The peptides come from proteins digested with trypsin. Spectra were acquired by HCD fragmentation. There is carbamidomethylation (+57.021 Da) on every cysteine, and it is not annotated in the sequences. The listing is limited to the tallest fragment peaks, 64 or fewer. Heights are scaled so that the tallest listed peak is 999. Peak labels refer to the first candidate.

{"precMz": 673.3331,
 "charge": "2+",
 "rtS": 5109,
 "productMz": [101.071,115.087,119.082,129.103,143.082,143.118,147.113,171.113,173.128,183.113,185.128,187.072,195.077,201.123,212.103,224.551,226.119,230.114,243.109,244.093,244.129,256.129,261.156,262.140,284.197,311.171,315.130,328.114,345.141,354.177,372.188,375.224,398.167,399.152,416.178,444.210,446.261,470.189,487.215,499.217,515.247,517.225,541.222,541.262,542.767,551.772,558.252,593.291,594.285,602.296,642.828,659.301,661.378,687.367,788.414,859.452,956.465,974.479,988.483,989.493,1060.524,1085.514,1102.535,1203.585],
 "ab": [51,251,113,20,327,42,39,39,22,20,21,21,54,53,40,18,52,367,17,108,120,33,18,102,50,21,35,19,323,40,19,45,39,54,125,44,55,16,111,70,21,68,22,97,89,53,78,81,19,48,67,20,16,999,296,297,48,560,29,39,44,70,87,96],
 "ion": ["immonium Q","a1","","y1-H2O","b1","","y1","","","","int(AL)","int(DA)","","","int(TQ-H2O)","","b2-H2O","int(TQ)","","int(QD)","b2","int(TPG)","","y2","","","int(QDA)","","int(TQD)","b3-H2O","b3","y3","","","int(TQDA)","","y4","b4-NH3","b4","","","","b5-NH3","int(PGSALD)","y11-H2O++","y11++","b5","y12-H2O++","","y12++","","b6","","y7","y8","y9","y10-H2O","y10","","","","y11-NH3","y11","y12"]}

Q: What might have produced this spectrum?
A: [+43.0058]-VTQDATPGSALDK
Conf.: secure, 99%

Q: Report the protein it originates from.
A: Hydroxymethylglutaryl-CoA synthase, cytoplasmic (HMGCS1, Q01581), residues 388 to 400.

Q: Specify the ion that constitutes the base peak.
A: The ion y7 accounts for m/z 687.367: the last 7 residues (PGSALDK), charge 1+.

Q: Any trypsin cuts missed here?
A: No site was missed.

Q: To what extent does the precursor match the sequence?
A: Calculation gives m/z 673.3333, hence an error of -0.4 ppm.